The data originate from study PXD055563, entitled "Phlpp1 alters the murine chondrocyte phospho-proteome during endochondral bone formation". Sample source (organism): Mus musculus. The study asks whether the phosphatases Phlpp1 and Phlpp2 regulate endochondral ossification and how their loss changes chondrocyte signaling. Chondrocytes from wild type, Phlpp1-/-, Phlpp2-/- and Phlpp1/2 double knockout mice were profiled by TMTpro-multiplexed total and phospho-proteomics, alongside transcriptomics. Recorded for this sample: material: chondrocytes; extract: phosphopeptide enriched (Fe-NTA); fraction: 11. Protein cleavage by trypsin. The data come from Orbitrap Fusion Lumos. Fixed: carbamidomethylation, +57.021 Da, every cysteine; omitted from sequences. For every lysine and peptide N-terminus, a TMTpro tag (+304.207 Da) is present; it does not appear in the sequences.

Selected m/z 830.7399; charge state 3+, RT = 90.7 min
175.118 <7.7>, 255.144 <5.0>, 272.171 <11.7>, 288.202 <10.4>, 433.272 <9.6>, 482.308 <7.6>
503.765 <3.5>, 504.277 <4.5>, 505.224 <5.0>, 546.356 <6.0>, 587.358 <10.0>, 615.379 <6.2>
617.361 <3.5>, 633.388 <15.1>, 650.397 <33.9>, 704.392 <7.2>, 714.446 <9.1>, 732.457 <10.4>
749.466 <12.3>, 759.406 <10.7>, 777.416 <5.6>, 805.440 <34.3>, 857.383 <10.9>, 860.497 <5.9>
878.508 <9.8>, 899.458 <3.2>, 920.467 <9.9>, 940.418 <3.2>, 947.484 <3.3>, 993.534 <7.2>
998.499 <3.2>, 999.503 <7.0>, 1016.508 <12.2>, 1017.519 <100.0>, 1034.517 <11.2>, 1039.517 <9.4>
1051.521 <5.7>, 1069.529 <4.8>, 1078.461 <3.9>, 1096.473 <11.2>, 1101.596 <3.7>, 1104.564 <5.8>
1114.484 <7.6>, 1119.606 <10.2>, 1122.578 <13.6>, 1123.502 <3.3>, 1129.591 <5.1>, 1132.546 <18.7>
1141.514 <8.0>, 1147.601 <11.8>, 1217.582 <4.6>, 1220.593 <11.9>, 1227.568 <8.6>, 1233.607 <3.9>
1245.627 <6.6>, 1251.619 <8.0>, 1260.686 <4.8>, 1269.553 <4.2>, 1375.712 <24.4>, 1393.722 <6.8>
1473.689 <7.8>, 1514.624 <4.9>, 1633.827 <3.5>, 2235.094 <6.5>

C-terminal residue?
Residue: arginine (R).

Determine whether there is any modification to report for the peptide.
Yes; phosphorylation on S3.

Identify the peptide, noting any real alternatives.
- RGS(ph)GDTSSLIDPDTSLSELR [95%]

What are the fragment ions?
1017.519 is y_9, 805.440 is y_7, 1375.712 is b_11-H3PO4, 1132.546 is y_10, 1147.601 is b_9-H3PO4, 1034.517 is b_8-H3PO4, 857.383 is b_5, 759.406 is b_5-H3PO4, 288.202 is y_2, 587.358 is b_3-H3PO4, 920.467 is y_8, 1227.568 is b_9-H2O, 1473.689 is b_11, 175.118 is y_1, 1114.484 is b_8-H2O, 704.392 is y_6, 999.503 is y_9-H2O, 1245.627 is y_11, 1260.686 is b_10-H3PO4, 504.277 is y_4, 1633.827 is y_15, 617.361 is y_5, 947.484 is b_7-H3PO4, 940.418 is b_6-H2O

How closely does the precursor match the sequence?
Taking 830.7397 as the calculated m/z, the error equals +0.3 ppm.

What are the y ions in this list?
y1, y2, y4, y5, y6, y7, y8, y9, y10, y11 and y15.

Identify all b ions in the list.
b5 and b11.

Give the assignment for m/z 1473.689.
Identity of m/z 1473.689: b_11 - the first 11 residues (RGSGDTSSLID), charge 1+.